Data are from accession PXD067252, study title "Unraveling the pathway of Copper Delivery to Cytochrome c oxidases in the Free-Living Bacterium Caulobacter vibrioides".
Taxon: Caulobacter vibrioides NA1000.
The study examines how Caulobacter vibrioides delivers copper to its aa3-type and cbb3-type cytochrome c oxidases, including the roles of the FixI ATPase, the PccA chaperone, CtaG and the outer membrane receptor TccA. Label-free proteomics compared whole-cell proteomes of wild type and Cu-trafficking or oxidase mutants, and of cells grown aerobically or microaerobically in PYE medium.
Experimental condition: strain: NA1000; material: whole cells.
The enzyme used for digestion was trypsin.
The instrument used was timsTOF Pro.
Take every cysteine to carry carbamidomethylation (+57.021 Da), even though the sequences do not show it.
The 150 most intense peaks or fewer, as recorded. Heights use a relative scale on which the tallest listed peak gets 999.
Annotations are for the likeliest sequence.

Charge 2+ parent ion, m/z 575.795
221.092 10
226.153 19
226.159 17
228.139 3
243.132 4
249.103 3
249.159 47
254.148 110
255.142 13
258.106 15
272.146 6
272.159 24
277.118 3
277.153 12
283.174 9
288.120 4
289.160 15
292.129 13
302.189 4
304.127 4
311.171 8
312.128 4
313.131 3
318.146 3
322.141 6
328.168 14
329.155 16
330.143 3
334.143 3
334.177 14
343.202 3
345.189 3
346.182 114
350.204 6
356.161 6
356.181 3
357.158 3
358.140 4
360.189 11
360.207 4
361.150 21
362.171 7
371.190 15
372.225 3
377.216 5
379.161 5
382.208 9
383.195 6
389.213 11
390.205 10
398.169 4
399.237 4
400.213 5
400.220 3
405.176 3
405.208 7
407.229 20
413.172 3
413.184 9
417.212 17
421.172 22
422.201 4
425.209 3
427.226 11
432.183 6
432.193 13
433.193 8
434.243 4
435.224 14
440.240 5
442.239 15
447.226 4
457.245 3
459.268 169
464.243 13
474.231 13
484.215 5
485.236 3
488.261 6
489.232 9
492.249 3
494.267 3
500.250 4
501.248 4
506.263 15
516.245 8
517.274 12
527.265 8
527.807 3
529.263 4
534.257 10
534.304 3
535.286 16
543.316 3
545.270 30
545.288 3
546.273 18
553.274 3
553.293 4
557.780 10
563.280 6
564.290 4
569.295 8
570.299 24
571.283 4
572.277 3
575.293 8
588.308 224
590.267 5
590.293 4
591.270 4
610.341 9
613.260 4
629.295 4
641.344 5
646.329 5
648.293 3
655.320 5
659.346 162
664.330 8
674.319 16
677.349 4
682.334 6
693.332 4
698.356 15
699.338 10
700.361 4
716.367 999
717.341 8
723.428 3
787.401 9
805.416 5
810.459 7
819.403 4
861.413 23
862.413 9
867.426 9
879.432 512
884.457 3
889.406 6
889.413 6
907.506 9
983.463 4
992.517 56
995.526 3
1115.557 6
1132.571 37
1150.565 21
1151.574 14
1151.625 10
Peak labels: YG internal = 221.092 | EL internal = 243.132 | LY-CO internal = 249.159 | b3-H2O = 254.148 | GAE internal = 258.106 | b3 = 272.159 | LY internal = 277.153 | y3 = 289.160 | YGA internal = 292.129 | y4-NH3 = 329.155 | LYG internal = 334.177 | y4 = 346.182 | GAEL internal = 371.190 | a4 = 407.229 | b4-H2O = 417.212 | YGAE internal = 421.172 | b4 = 435.224 | y5-NH3 = 442.239 | y5 = 459.268 | b5-H2O = 474.231 | b5 = 492.249 | a6 = 535.286 | b6-H2O = 545.270 | b6-H2O M+1 = 546.273 | b6 = 563.280 | y6-H2O = 570.299 | y6-NH3 = 571.283 | y6 = 588.308 | y7 = 659.346 | b7-H2O = 674.319 | y8-H2O = 698.356 | y8-NH3 = 699.338 | y8 = 716.367 | b8-H2O = 787.401 | b8 = 805.416 | y9-H2O = 861.413 | y9-H2O M+1 = 862.413 | y9 = 879.432 | y10 = 992.517
Proposed peptide: GTLYGAELGGGR
Reliability: 0.99
Other candidates: n/a
PTMs: none
Chemical formula: C49H79N15O17
Calculated mass: 1149.5778 Da
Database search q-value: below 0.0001
Protein: TonB-dependent receptor (CCNA_03249, A0A0H3CBW4)
Location: 538-549
Protein's organism: Caulobacter vibrioides
Precursor neutral mass: 1149.575 Da
Order not fixed by the main ion series: G1-T2, G10-R12